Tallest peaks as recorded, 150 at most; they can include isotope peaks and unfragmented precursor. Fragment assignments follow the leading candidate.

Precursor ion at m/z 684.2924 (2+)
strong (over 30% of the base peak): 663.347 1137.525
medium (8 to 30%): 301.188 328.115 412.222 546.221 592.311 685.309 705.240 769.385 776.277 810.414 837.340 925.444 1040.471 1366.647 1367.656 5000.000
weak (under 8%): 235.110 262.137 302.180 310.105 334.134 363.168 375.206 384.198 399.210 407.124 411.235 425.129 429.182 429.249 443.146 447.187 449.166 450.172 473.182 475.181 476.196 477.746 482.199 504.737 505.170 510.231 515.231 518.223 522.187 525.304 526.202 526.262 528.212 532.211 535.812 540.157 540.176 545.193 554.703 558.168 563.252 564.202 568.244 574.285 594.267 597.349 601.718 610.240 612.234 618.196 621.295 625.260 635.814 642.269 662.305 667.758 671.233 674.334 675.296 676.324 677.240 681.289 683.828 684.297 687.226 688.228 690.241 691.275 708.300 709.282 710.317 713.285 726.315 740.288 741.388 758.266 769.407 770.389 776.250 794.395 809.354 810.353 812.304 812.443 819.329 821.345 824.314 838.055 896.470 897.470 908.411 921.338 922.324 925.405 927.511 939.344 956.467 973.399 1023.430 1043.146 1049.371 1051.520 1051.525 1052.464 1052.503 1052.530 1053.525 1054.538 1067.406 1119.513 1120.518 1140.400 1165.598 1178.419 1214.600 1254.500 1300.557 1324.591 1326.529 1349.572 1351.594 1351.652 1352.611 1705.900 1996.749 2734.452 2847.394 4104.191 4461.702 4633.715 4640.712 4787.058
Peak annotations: 1137.525 y10 | 663.347 y6 | 301.188 y3 | 1040.471 y9 | 810.414 y7 | 328.115 b3 | 925.444 y8 | 592.311 y5 | 412.222 y4-NH3 | 776.277 b7 | 546.221 int. PDDFA | 705.240 b6 | 429.249 y4 | 1119.513 y10-H2O | 475.181 int. PDDF | 1120.518 y10-H2O M+1 | 709.282 int. PDDFAY | 558.168 b5 | 540.157 b5-H2O | 939.344 b8 | 677.240 a6 | 1067.406 b9 | 675.296 parent-H2O++ | 687.226 b6-H2O | 411.235 y4-H2O | 449.166 int. DDFA | 688.228 b6-H2O M+1 | 758.266 b7-H2O | 921.338 b8-H2O | 908.411 y8-NH3 | 235.110 int. AY | 425.129 b4-H2O | 450.172 int. DDFA M+1 | 310.105 b3-H2O | 363.168 int. AYQ | 684.297 parent++ | 443.146 b4
Ranking:
#1 DDPDDFAYQPGK, probability 99%
Mods: none
Calculated mass: 1366.5677 Da
Explained intensity: 57%
Residues the ladder does not order: P10-K12

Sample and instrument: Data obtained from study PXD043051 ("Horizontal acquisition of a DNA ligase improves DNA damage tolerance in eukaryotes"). Sample from Adineta vaga. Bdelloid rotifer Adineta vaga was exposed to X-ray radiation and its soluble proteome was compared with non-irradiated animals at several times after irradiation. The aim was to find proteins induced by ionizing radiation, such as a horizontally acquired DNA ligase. Sample details: material: whole animal soluble protein extract. Protein cleavage by trypsin. Spectrometer: timsTOF Pro.